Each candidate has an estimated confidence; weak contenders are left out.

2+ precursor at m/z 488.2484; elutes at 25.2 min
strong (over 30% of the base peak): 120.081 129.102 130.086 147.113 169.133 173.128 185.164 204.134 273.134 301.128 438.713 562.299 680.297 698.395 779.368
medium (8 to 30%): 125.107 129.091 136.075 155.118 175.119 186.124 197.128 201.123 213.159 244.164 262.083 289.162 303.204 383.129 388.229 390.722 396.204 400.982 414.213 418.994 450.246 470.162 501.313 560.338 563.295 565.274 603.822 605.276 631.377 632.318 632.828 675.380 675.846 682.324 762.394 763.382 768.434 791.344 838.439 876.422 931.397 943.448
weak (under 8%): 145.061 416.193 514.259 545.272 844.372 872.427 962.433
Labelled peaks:
175.119 → y1 +R
450.246 → y3 +QF
565.274 → y4 +D
680.297 → y5 +D
779.368 → y6 +V
876.422 → y7 +P
438.713 → y7 2+
197.128 → b2 +VP
169.133 → a2
120.081 → Imm-F
Call: VPVDDQFR
Match confidence: 99%
Modifications: none | Precursor mass error: +0.1 ppm | Bond coverage: 6 of 7 | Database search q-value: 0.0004 | Measured neutral mass: 974.482 Da

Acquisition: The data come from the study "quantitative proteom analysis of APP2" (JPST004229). The sample derives from Arabidopsis thaliana. The digest was prepared with trypsin. Peptides were fragmented with HCD and the spectra were recorded on Orbitrap Exploris 480.